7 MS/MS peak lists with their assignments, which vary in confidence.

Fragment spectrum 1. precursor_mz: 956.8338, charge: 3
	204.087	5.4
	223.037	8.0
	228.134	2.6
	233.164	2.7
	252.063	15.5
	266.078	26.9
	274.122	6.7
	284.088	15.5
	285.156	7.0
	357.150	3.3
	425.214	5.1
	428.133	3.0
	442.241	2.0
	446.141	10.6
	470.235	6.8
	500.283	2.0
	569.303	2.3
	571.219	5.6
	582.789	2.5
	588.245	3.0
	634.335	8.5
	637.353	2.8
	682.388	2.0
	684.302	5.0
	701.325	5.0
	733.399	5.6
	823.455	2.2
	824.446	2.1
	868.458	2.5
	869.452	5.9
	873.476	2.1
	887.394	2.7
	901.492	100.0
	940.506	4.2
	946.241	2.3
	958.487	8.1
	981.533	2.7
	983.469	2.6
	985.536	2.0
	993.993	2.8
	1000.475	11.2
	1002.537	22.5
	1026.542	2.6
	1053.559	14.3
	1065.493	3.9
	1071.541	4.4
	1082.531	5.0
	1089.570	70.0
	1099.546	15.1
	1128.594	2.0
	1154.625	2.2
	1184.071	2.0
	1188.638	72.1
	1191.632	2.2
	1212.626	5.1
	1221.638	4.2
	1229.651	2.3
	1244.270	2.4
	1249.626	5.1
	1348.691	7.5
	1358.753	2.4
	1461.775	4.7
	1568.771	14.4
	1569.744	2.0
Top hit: no confident match

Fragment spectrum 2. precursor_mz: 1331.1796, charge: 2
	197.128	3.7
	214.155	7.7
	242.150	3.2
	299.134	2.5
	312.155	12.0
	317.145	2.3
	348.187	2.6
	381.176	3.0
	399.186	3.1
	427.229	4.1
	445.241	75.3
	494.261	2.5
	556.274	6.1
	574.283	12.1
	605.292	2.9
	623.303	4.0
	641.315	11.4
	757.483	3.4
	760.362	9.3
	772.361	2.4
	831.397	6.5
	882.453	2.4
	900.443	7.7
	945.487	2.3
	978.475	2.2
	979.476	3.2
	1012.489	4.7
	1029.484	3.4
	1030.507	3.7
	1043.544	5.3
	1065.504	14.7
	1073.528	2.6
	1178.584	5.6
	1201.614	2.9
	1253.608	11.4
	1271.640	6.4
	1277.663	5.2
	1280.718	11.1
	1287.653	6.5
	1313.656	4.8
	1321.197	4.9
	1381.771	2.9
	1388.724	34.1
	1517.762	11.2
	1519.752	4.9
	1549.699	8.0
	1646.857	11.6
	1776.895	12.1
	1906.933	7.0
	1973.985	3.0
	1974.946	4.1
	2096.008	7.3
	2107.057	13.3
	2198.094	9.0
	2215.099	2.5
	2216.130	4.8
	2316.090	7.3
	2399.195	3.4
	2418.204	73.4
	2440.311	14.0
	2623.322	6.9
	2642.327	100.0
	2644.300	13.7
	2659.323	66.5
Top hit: TTVNGPAQVFQTVSVTSLQENGGQAK
Estimated probability: 0.45
Could also be: none in contention
What each peak is:
y6: 574.283
y17-NH3: 1776.895
y16: 1646.857
b7: 641.315
y8: 831.397
y25-H2O²⁺: 1271.640
b7-H2O: 623.303
b4-NH3: 399.186

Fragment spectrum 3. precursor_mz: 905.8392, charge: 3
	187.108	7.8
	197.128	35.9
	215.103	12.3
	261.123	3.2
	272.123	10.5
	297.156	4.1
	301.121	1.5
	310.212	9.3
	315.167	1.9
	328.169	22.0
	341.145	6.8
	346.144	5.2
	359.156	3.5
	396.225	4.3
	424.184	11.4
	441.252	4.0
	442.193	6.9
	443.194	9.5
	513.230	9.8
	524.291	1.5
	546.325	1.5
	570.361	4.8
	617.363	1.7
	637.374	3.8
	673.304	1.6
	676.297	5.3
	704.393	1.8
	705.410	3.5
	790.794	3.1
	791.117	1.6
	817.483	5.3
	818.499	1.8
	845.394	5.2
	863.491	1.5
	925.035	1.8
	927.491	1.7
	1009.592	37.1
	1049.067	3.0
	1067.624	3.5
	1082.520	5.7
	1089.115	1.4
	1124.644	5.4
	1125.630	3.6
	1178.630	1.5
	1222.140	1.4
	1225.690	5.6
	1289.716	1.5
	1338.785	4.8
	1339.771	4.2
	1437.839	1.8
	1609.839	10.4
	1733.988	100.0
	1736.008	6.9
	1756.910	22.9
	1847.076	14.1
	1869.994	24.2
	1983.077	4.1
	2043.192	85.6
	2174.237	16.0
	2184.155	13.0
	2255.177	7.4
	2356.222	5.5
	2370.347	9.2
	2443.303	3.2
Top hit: unassigned

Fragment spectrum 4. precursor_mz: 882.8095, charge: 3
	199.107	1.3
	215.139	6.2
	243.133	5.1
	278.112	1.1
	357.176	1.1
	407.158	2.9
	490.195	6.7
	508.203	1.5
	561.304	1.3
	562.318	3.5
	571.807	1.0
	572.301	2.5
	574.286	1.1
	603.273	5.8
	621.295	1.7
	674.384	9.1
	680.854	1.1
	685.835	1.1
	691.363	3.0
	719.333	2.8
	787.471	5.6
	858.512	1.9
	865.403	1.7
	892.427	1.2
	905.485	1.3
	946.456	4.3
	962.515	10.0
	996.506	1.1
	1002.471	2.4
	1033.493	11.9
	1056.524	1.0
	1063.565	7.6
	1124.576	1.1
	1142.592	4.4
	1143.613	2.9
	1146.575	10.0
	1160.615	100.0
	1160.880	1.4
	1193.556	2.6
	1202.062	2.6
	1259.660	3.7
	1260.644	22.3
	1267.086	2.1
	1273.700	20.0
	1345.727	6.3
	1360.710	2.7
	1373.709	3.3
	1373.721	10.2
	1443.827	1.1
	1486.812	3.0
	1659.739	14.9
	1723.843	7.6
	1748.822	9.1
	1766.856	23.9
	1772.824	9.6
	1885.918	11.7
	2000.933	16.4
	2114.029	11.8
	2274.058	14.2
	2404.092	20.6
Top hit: unknown

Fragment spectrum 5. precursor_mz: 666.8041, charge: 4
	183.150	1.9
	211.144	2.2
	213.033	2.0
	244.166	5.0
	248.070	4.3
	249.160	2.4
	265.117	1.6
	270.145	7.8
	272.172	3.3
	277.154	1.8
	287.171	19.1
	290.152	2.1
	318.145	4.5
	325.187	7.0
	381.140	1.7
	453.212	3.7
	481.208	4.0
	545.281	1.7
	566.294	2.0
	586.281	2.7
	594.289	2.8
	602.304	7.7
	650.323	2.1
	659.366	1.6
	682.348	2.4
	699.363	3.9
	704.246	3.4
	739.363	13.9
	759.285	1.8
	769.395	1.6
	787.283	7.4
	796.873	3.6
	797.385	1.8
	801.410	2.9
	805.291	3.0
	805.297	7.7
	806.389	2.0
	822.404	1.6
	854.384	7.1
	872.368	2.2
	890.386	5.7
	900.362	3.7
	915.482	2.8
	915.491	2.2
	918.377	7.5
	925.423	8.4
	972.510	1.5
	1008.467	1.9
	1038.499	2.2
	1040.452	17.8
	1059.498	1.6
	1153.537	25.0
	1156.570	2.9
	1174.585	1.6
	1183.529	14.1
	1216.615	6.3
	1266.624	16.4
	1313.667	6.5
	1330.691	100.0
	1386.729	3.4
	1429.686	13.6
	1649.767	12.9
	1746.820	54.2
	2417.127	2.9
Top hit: unassigned

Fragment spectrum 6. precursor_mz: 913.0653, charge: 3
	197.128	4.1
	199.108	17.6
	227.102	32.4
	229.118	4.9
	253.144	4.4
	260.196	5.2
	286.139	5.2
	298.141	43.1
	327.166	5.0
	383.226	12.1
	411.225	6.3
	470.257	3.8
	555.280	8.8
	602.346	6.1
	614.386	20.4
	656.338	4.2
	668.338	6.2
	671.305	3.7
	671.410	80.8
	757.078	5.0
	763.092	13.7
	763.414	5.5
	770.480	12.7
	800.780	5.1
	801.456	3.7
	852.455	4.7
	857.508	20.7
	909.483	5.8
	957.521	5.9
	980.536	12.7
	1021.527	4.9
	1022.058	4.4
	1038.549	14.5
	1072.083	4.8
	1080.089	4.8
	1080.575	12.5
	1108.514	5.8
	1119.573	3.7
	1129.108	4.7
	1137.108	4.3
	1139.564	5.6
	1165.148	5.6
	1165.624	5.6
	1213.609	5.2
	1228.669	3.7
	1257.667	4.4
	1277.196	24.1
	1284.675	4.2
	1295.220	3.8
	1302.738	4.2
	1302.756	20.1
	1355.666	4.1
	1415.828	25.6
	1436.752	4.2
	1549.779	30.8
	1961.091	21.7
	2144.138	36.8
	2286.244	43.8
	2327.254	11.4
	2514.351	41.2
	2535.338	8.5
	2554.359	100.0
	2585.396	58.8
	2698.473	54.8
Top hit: no peptide assigned

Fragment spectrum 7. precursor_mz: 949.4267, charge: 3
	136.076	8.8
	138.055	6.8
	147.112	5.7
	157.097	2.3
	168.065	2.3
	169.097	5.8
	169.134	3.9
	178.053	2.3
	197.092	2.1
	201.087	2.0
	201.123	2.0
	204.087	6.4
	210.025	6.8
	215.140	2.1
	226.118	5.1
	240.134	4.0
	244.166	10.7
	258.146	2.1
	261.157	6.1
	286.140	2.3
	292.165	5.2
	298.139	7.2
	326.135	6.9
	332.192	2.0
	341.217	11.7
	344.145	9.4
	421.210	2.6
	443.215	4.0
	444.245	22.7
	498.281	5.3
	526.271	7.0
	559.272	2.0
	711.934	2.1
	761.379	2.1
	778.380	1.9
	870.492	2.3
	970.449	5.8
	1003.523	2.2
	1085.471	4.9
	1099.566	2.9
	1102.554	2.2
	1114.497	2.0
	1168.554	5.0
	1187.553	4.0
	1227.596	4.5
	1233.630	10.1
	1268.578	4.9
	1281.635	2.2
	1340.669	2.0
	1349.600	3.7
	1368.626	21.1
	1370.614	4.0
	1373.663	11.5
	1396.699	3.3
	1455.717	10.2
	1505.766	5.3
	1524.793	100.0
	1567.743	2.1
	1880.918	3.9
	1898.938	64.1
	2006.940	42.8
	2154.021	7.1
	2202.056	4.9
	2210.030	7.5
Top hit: not identified

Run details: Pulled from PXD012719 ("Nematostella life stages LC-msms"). Sampled organism(s): Nematostella vectensis. Proteins were digested with trypsin. The spectra were recorded on Q Exactive. These are deconvoluted peaks, so an ion of higher charge, the precursor included, can appear at its 1+ m/z.